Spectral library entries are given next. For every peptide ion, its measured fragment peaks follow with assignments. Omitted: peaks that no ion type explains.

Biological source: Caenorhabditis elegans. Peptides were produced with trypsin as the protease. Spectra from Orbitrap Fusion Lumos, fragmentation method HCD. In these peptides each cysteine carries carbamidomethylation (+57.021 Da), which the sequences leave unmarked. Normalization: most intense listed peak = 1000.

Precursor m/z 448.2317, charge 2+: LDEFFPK
* 120.081 -> 176 (imm(F))
* 129.103 -> 119 (y1-H2O)
* 130.087 -> 64 (y1-NH3)
* 147.113 -> 112 (y1)
* 201.125 -> 205 (a2)
* 226.157 -> 149 (y2-H2O)
* 229.120 -> 178 (b2)
* 244.167 -> 1000 (y2)
* 245.078 -> 203 (int DE)
* 391.237 -> 172 (y3)
* 392.148 -> 256 (int DEF)
* 538.304 -> 83 (y4)
* 649.339 -> 57 (y5-H2O)
* 667.350 -> 239 (y5)
* 782.377 -> 552 (y6)
Reliability: 99%

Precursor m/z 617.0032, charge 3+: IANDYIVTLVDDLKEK
* 129.103 -> 99 (y1-H2O)
* 136.076 -> 178 (imm(Y))
* 147.113 -> 65 (y1)
* 157.134 -> 314 (a2)
* 185.129 -> 325 (b2)
* 187.145 -> 70 (int TL-CO)
* 201.124 -> 72 (int VT)
* 202.082 -> 56 (int ND-CO)
* 215.140 -> 78 (int TL)
* 230.078 -> 168 (int ND)
* 249.161 -> 105 (int YI-CO)
* 277.156 -> 86 (int YI)
* 279.099 -> 83 (int DY)
* 301.116 -> 246 (int AND)
* 392.185 -> 121 (int DYI)
* 393.143 -> 491 (int NDY)
* 404.255 -> 111 (y3)
* 414.203 -> 60 (b4)
* 423.733 -> 54 (y7^2+)
* 443.216 -> 58 (int LVDD)
* 464.181 -> 169 (int ANDY)
* 480.278 -> 58 (y8^2+)
* 506.228 -> 157 (int NDYI)
* 517.336 -> 169 (y4)
* 549.271 -> 77 (a5)
* 560.241 -> 101 (b5-NH3)
* 577.268 -> 161 (b5)
* 580.337 -> 95 (y10^2+)
* 632.367 -> 203 (y5)
* 636.879 -> 98 (y11^2+)
* 690.349 -> 94 (b6)
* 747.393 -> 564 (y6)
* 789.425 -> 52 (b7)
* 832.947 -> 118 (y14^2+)
* 846.461 -> 654 (y7)
* 868.458 -> 87 (y15^2+)
* 872.457 -> 89 (b8-H2O)
* 959.546 -> 476 (y8)
* 1042.580 -> 58 (y9-H2O)
* 1060.594 -> 969 (y9)
* 1159.662 -> 1000 (y10)
* 1272.749 -> 287 (y11)
Reliability: 99%

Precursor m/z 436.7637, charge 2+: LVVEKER
* 175.120 -> 78 (y1)
* 185.165 -> 453 (a2)
* 213.160 -> 225 (b2)
* 330.689 -> 195 (y5^2+)
* 380.223 -> 102 (y6^2+)
* 415.231 -> 31 (y3-NH3)
* 432.259 -> 188 (y3)
* 561.301 -> 318 (y4)
* 643.340 -> 47 (y5-NH3)
* 660.370 -> 1000 (y5)
* 759.437 -> 173 (y6)
Reliability: 99%

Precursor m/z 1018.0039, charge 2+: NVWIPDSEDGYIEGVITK
* 129.103 -> 29 (y1-H2O)
* 136.076 -> 35 (imm(Y))
* 159.092 -> 482 (imm(W))
* 186.124 -> 277 (a2)
* 214.119 -> 374 (b2)
* 248.162 -> 49 (y2)
* 272.176 -> 152 (int WI-CO)
* 300.119 -> 47 (int PDS)
* 300.170 -> 26 (int WI)
* 361.246 -> 41 (y3)
* 383.169 -> 37 (b3-NH3)
* 400.200 -> 760 (b3)
* 429.160 -> 36 (int PDSE)
* 513.282 -> 76 (b4)
* 517.338 -> 128 (y5)
* 544.189 -> 112 (int PDSED)
* 646.379 -> 105 (y6)
* 759.460 -> 65 (y7)
* 761.869 -> 85 (y14^2+)
* 979.546 -> 158 (y9)
* 1094.567 -> 69 (y10)
* 1310.656 -> 137 (y12)
* 1371.625 -> 49 (b12-H2O)
* 1504.715 -> 44 (y14-H2O)
* 1522.731 -> 1000 (y14)
* 1635.825 -> 80 (y15)
Reliability: 99%

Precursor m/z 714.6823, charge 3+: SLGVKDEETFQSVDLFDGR
* 120.081 -> 790 (imm(F))
* 173.129 -> 687 (a2)
* 175.119 -> 224 (y1)
* 201.125 -> 472 (b2)
* 229.117 -> 181 (int DL)
* 231.098 -> 143 (int ET)
* 232.142 -> 771 (y2)
* 258.146 -> 254 (b3)
* 276.134 -> 176 (int FQ)
* 347.170 -> 185 (y3)
* 494.240 -> 471 (y4)
* 607.321 -> 663 (y5)
* 722.351 -> 986 (y6)
* 803.404 -> 183 (y7-H2O)
* 821.416 -> 373 (y7)
* 858.434 -> 235 (b8)
* 908.451 -> 1000 (y8)
* 941.467 -> 456 (b9-H2O)
* 959.465 -> 390 (b9)
* 1019.491 -> 221 (y9-NH3)
* 1036.511 -> 323 (y9)
Reliability: 99%